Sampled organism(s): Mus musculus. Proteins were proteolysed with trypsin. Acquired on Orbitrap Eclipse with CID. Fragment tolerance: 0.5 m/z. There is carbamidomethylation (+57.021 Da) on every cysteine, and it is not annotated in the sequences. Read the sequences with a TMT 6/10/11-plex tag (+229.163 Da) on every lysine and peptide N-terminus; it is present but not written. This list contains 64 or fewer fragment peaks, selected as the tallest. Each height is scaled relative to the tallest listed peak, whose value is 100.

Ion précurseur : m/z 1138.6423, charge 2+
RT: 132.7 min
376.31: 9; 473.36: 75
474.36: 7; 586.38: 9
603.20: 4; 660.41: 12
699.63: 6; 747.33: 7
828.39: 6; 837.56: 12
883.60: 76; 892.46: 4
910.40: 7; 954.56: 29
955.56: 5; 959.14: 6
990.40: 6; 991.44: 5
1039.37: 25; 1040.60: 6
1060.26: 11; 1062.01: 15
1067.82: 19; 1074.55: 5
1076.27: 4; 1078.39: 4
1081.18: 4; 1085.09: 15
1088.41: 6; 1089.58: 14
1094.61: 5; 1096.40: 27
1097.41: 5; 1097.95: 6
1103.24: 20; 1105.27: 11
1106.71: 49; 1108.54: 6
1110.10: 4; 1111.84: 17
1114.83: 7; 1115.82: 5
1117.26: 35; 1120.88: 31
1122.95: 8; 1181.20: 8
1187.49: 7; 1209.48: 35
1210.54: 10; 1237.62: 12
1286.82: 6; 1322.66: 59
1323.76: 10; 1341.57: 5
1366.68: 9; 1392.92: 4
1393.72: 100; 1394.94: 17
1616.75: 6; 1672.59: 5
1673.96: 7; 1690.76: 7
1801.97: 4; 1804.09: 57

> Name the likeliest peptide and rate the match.
TEAESYEGLLAPSLIPK
Confidence: 0.99

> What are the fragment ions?
1393.72 b11 | 883.60 y6 | 473.36 y2 | 1322.66 b10 | 1804.09 b15 | 1209.48 b9 | 954.56 y7 | 1096.40 b8 | 1039.37 b7 | 1067.82 y8 | 660.41 b4 | 1237.62 y10 | 1210.54 b9 iso1 | 1323.76 b10 iso1 | 376.31 y1 | 1366.68 y11 | 586.38 y3 | 1690.76 b14 | 910.40 b6 | 474.36 y2 iso1 | 747.33 b5 | 699.63 y4 | 1616.75 y13 | 1097.41 b8 iso1 | 955.56 y7 iso1 | 892.46 b6-H2O | 1078.39 b8-H2O

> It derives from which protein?
ATP-binding cassette sub-family C member 8 (Abcc8, B2RUS7), residues 1327 to 1343; the same sequence is also encoded elsewhere (other genes: 1).

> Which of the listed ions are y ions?
y1, y2, y3, y4, y6, y7, y8, y10, y11 and y13.